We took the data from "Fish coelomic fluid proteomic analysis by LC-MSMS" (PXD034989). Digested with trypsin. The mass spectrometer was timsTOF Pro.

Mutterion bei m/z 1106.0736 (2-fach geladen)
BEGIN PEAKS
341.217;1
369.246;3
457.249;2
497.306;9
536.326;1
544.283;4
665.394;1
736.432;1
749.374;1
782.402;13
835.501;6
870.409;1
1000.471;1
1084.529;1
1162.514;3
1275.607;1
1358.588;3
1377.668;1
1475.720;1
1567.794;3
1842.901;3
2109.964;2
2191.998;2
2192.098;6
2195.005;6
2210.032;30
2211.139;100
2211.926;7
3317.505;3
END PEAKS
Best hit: VGVLQPAAVTIYEYYSPNAR (confidence 99%)
PTMs: none; Elemental formula: C102H155N25O30; Calculated mass: 2210.1372 Da; Precursor error: -2.0 ppm; Intensity explained: 63%
Peak identities: 457.249 y4, 544.283 y5 +S, 870.409 y7 +YY, 1162.514 y9 +YE, 1275.607 y10 +I, 1475.720 y12 +VT, 1842.901 y16, 369.246 b4, 497.306 b5 +Q, 665.394 b7 +PA, 736.432 b8 +A, 835.501 b9 +V, 2211.139 prec